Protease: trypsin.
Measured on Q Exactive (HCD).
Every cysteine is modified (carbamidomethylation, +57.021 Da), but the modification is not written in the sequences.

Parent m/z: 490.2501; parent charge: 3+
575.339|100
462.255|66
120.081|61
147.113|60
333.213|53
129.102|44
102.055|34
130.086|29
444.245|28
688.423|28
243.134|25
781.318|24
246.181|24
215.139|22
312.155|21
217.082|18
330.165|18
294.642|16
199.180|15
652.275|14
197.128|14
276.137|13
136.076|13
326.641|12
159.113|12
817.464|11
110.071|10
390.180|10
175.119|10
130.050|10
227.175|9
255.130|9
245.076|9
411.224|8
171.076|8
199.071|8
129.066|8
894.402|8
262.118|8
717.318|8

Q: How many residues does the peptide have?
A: 12 residues long.

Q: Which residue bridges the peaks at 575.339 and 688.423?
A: The gap equals 113.084 and corresponds to leucine or isoleucine (L/I), which has a residue mass of 113.084.

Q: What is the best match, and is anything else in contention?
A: M(ox)KNFDELLESVK
Confidence: near certain
Close rivals: none close

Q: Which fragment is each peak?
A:
102.055 E immonium
120.081 F immonium
129.102 y1-H2O
130.086 y1-NH3
147.113 y1
199.071 internal ES-H2O
199.180 internal LL-CO
215.139 internal EL-CO
217.082 internal ES
227.175 internal LL
243.134 internal EL
245.076 internal DE
246.181 y2
262.118 internal NF
276.137 b2
312.155 internal LES-H2O
326.641 b5 2+
330.165 internal LES
333.213 y3
390.180 b3
444.245 y4-H2O
462.255 y4
575.339 y5
652.275 b5
688.423 y6
717.318 b6-CH4SO
781.318 b6
817.464 y7
894.402 b7

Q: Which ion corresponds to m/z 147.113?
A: Peak m/z 147.113 -> y1: the last residue (K), charge 1+.